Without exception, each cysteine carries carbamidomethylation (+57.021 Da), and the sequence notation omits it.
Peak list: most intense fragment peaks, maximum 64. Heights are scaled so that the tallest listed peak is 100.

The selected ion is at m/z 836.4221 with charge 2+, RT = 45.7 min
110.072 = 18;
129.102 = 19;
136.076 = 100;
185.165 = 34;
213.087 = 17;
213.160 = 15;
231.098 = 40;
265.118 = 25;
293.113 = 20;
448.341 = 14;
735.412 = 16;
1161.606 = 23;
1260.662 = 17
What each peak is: 136.076 = immonium Y | 231.098 = y2-18 | 185.165 = a2 | 265.118 = int YE-28 | 1161.606 = b13 | 293.113 = int YE | 110.072 = immonium H | 1260.662 = b14 | 735.412 = b7 | 213.160 = b2
Proposed sequence: LVSGIQHPGSAGGVYET (fairly confident)
Mods: none; Chemical formula: C73H114N20O25; Theoretical neutral mass: 1670.8264 Da; Explained intensity: 86%; Bond coverage: 4 of 16; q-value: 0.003; Neutral mass: 1670.830 Da; Cleavage: one end was not made by the enzyme; Residues whose order the peaks leave open: L1-V2, S3-H7, P8-G13, Y15-T17

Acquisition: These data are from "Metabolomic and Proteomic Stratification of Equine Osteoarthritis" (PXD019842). organism=Equus caballus. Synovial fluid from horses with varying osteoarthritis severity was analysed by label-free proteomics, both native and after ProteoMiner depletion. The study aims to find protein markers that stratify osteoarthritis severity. Sample conditions: material: synovial fluid; extract: ProteoMiner depleted. Protease: trypsin. Instrument of acquisition: Q Exactive.